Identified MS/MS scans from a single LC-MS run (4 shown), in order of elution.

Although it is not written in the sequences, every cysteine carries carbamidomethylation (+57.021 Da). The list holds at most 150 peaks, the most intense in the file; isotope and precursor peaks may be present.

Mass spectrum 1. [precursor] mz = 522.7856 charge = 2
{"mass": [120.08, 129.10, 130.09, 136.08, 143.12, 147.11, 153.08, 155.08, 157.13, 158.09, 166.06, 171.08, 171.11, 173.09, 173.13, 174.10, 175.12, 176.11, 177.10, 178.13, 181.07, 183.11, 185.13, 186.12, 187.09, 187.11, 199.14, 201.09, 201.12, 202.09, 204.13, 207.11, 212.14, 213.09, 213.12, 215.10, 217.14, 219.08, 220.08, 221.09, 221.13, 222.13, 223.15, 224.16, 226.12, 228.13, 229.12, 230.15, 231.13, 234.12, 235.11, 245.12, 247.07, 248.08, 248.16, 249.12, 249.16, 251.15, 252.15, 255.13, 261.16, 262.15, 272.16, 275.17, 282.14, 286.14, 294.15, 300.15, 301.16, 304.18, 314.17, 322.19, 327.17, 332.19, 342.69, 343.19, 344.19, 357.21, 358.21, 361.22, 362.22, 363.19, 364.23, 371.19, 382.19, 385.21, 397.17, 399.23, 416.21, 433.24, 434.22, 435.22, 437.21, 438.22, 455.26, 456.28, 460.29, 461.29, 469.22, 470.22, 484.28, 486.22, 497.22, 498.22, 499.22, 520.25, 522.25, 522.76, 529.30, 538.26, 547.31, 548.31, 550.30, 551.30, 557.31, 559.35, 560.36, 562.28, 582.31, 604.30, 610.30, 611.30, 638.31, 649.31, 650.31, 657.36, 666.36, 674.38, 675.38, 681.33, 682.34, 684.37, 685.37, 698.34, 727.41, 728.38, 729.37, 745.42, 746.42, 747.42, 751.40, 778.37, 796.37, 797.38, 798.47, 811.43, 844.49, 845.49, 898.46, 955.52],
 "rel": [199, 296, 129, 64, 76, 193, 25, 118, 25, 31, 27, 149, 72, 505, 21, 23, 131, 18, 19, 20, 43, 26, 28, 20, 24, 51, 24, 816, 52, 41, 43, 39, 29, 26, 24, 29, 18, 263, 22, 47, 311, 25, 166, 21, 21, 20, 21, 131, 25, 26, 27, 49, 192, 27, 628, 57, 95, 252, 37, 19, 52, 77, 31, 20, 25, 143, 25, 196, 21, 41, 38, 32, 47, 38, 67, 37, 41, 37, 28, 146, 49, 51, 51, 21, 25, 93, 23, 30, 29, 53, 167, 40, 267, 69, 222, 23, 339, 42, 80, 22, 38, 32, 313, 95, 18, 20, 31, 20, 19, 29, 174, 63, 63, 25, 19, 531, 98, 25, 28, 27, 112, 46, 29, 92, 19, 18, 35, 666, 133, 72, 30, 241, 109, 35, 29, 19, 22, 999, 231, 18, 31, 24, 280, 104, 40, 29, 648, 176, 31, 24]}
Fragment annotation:
  143.12 internal VA-CO
  158.09 y1-NH3
  171.11 internal VA
  173.09 a2
  174.10 a2 13C
  175.12 y1
  187.11 internal VS
  199.14 internal VV
  201.09 b2
  201.12 internal Q[Deamidated]V-CO
  202.09 b2 13C
  215.10 internal DV
  229.12 internal Q[Deamidated]V
  245.12 y2-NH3
  262.15 y2
  272.16 a3
  282.14 b3-H2O
  286.14 internal VAD
  300.15 b3
  301.16 b3 13C
  314.17 internal DVV
  344.19 y3-NH3
  361.22 y3
  362.22 y3 13C
  371.19 b4
  385.21 internal VADV
  460.29 y4
  461.29 y4 13C
  486.22 b5
  559.35 y5
  560.36 y5 13C
  657.36 y6-NH3
  674.38 y6
  675.38 y6 13C
  727.41 y7-H2O
  745.42 y7
  746.42 y7 13C
  747.42 y7 13C2
  844.49 y8
  845.49 y8 13C
  955.52 y9-H2O
Proposed sequence: AQ[Deamidated]VADVVVSR (99%)
Residues whose order the peaks leave open: A1-Q2

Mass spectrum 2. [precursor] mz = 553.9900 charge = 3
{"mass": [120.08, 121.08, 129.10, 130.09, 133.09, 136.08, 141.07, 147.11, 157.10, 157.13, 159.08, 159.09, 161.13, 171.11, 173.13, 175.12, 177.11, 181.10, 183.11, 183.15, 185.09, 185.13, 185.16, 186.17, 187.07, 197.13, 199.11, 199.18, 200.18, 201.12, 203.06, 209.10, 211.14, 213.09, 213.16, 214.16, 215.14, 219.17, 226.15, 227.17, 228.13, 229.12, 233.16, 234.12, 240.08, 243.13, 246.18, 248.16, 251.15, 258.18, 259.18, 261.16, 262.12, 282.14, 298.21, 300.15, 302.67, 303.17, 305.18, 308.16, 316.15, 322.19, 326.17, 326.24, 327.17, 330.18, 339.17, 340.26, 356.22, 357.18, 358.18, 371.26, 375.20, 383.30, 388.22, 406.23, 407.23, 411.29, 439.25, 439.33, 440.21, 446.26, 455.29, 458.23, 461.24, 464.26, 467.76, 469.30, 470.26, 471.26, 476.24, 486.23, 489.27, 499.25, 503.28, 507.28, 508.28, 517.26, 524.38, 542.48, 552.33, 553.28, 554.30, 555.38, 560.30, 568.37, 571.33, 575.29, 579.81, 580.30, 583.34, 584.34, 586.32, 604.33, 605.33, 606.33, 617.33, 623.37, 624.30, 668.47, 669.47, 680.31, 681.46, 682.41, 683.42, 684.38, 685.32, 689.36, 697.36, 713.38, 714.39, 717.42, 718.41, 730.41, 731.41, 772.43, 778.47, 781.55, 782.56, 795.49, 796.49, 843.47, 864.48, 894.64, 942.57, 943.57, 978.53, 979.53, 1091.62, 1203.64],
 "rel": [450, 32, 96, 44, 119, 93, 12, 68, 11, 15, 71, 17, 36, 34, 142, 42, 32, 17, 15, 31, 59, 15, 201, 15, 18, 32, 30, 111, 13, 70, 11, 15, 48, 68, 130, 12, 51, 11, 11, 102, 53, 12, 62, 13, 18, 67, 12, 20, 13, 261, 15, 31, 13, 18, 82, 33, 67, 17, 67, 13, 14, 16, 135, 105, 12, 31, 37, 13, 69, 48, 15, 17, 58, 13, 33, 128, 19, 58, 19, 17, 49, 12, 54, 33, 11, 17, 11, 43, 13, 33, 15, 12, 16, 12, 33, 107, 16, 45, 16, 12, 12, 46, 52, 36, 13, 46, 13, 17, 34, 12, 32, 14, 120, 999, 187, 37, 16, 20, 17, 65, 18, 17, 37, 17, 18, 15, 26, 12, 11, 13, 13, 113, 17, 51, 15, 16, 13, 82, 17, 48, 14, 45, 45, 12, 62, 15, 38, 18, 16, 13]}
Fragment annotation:
  120.08 immonium F
  121.08 immonium F 13C
  129.10 y1-H2O
  130.09 y1-NH3
  141.07 internal TG-H2O
  147.11 y1
  159.08 internal TG
  171.11 internal PT-CO
  181.10 internal PT-H2O
  183.15 internal LP-CO
  185.16 a2
  186.17 a2 13C
  199.11 internal PT
  199.18 internal LL-CO
  200.18 internal LL-CO 13C
  211.14 internal LP
  213.16 b2
  214.16 b2 13C
  215.14 internal LE-CO
  227.17 internal LL
  228.13 internal LN
  233.16 internal FL-CO
  234.12 internal NF-CO
  243.13 internal LE
  248.16 y2
  261.16 internal FL
  262.12 internal NF
  282.14 internal PTT-H2O
  300.15 internal PTT
  302.67 y6^2
  303.17 y6^2 13C
  305.18 y3
  326.24 b3
  339.17 internal ELN-H2O
  356.22 internal LLE
  357.18 internal ELN
  358.18 internal ELN 13C
  375.20 internal LNF
  388.22 y4-H2O
  406.23 y4
  407.23 y4 13C
  439.33 b4
  455.29 internal VLLE
  458.23 internal PTTGT
  469.30 internal LLEL
  470.26 internal LELN
  489.27 y5-H2O
  507.28 y5
  508.28 y5 13C
  568.37 b5
  586.32 y6-H2O
  604.33 y6
  605.33 y6 13C
  606.33 y6 13C2
  681.46 b6
  717.42 y7
  778.47 b7-NH3
  795.49 b7
  796.49 b7 13C
  864.48 y8
  942.57 b8
  943.57 b8 13C
  978.53 y9
  979.53 y9 13C
  1091.62 y10
  1203.64 y11-NH3
Proposed sequence: LVLLELNFLPTTGTK isolated at M+1 (90%)
Residues whose order the peaks leave open: L1-V2

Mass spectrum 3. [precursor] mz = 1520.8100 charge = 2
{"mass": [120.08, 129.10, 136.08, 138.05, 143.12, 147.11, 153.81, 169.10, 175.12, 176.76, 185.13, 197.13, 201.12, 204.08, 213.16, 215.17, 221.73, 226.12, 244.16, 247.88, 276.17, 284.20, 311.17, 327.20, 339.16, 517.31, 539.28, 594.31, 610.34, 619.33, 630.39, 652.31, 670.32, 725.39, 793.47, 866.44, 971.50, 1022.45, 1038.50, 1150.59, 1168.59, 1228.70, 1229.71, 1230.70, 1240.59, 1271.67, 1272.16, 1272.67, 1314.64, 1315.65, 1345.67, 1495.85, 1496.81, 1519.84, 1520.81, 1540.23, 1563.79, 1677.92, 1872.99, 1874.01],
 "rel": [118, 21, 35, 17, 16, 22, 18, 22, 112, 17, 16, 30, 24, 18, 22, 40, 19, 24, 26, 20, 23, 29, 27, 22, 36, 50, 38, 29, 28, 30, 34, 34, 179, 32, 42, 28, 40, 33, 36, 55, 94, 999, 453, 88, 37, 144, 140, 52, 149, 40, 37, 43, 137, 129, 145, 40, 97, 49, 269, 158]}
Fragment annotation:
  136.08 immonium Y
  143.12 a2
  175.12 y1
  197.13 internal PV
  201.12 internal LS
  213.16 internal VL
  226.12 internal QP
  284.20 b3
  339.16 internal PGPS
  517.31 y4
  539.28 internal PGPSSL
  630.39 y5
  793.47 y6
  1150.59 b12-H2O
  1168.59 b12
  1228.70 y10
  1229.71 y10 13C
  1271.67 y23^2
  1272.16 y23^2 13C
  1272.67 y23^2 13C2
  1520.81 parent^2
  1563.79 y13
  1872.99 y16
Proposed sequence: GLLSQPGPSSLMPVLGYDPPQLYLTQLR (90%)
Residues whose order the peaks leave open: G1-L3, S4-Q5, P6-M12, P13-L15, G16-D18, P19-L22, T25-L27

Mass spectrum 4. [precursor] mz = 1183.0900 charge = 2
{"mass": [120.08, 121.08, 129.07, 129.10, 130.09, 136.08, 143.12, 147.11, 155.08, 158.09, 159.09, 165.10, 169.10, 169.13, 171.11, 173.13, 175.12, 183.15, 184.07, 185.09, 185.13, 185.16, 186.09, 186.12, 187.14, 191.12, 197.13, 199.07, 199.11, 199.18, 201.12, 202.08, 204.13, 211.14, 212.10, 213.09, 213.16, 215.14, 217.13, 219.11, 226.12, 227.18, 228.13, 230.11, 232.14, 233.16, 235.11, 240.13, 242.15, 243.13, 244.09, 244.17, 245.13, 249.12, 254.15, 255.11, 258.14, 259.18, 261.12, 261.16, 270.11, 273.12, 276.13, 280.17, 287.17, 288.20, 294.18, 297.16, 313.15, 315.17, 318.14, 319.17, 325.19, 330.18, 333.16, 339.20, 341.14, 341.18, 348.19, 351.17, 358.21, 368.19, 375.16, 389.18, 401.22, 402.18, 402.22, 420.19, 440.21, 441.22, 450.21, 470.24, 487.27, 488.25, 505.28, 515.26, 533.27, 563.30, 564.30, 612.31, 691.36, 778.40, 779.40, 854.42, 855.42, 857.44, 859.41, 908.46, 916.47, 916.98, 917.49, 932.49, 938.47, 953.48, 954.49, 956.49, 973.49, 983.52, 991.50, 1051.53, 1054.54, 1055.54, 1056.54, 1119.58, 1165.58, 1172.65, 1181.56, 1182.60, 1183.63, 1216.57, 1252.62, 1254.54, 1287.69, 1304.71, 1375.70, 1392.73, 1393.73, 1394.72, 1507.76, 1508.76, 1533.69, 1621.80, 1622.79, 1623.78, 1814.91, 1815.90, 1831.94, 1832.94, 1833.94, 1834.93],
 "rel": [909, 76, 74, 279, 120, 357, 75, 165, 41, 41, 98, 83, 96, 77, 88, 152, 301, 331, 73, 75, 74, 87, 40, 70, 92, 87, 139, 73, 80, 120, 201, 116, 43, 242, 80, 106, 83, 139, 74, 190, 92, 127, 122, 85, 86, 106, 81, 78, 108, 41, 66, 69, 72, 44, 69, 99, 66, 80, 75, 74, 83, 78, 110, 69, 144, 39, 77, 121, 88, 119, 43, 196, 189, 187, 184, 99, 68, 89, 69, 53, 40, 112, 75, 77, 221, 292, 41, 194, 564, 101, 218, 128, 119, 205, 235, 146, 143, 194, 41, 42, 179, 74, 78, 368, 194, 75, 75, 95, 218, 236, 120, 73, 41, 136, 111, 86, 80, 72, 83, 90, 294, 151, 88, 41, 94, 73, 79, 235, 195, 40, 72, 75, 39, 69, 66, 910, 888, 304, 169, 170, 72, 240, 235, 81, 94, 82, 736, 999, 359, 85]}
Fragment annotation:
  120.08 immonium F
  121.08 immonium F 13C
  136.08 immonium Y
  158.09 y1-NH3
  173.13 internal SL-CO
  175.12 y1
  183.15 internal LP-CO
  184.07 internal NS-H2O
  185.09 internal DP-CO
  186.09 internal AN
  191.12 a2
  201.12 internal SL
  202.08 internal NS
  211.14 internal LP
  212.10 internal QT-H2O
  213.09 internal DP
  219.11 b2
  228.13 internal IN
  230.11 internal QT
  232.14 y2
  242.15 internal LQ
  255.11 internal ANS-H2O
  273.12 internal ANS
  297.16 internal NSL-H2O
  315.17 internal NSL
  319.17 y3
  325.19 internal PIN
  333.16 b3
  339.20 internal PLQ
  402.18 b4-H2O
  420.19 b4
  440.21 internal PIND
  441.22 internal PIND 13C
  450.21 y4
  505.28 a5
  515.26 b5-H2O
  533.27 b5
  563.30 y5
  564.30 y5 13C
  612.31 b6-H2O
  691.36 y6
  854.42 y7
  855.42 y7 13C
  857.44 b8
  916.47 y16^2
  916.98 y16^2 13C
  953.48 y8
  954.49 y8 13C
  1051.53 b10-H2O
  1054.54 y9
  1055.54 y9 13C
  1056.54 y9 13C2
  1165.58 b11-NH3
  1182.60 parent^2
  1375.70 y12-NH3
  1392.73 y12
  1393.73 y12 13C
  1394.72 y12 13C2
  1507.76 y13
  1508.76 y13 13C
  1621.80 y14
  1622.79 y14 13C
  1814.91 y16-NH3
  1815.90 y16-NH3 13C
  1831.94 y16
  1832.94 y16 13C
  1833.94 y16 13C2
  1834.93 y16 13C3
Proposed sequence: FANSLPINDPLQTVYQLMSGR isolated at M+1 (90%)
Residues whose order the peaks leave open: F1-A2, P6-I7, P10-Q12

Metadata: organism=Homo sapiens. The sample: run type: fraction series; strain: HEK293; material: cells; dose: 250 µg peptide; fraction: 04. The proteins were cleaved with trypsin. The fragments were produced by HCD.